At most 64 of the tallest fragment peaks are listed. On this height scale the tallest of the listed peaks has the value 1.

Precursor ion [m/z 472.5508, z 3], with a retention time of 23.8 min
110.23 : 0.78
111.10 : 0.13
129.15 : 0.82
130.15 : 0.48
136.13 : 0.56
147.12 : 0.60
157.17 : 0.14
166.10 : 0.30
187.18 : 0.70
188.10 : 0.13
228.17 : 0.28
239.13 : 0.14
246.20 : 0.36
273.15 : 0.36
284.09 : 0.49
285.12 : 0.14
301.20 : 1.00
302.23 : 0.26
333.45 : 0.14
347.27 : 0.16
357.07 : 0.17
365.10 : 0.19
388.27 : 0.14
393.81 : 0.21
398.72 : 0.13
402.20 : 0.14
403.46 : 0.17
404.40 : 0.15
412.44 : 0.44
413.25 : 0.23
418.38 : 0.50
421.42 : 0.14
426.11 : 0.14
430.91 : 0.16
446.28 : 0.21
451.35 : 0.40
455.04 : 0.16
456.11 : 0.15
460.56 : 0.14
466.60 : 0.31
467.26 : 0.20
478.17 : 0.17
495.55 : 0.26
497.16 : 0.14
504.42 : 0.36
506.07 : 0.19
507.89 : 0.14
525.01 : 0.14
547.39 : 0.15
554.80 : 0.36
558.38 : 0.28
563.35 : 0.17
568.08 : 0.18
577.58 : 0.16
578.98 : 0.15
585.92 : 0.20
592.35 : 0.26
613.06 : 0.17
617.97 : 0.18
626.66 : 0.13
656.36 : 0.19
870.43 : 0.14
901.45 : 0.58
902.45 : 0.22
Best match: YHTIN[+0.9840]GHNCEVK
Probability: 0.90
Protein: Heterogeneous nuclear ribonucleoprotein A3 (HNRNPA3, P51991); Taxon: Homo sapiens; Precursor neutral mass: 1414.631 Da
Marked peaks:
- y1, 147.12
- y2, 246.20
- y4, 478.17
- y5, 592.35
- y7++, 393.81
- y8, 901.45
- y8++, 451.35
- y9++, 507.89
- y10++, 558.38
- y11+++, 418.38
- b2, 301.20
- b3, 402.20
- b10++, 585.92
- y1-H2O, 129.15
- a2, 273.15
- precursor-H2O+++, 466.60
- imm. H, 110.23
- imm. Y, 136.13
- y8 isotope, 902.45

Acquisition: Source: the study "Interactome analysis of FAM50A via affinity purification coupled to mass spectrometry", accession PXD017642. Sample from Homo sapiens. Sample details: strain: HEK-293T/17; material: cells, whole-cell extract; extract: streptavidin affinity purification, on-bead tryptic digest. Proteins were digested with trypsin. Data were collected with HCD fragmentation on Orbitrap Fusion. Fragment m/z values are accurate only to about 0.5.